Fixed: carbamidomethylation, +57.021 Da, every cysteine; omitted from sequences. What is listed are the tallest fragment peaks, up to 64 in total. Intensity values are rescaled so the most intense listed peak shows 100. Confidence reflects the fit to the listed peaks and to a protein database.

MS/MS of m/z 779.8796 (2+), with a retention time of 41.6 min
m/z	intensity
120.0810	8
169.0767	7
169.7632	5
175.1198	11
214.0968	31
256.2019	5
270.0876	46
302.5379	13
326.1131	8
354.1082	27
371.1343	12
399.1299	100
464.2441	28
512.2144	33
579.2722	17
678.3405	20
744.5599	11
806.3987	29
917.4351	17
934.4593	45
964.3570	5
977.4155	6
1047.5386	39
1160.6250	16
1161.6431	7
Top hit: [Acetyl]-M[Oxidation]PPQLQETRMNR
Estimated probability: 65%
Assigned peaks:
  934.4593 y7+
  1047.5386 y8+
  512.2144 b4+
  806.3987 y6+
  917.4351 y7-NH3+
  175.1198 y1+

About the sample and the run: Proteins were digested with trypsin. Instrument used: Q Exactive HF. Fragmentation used: HCD.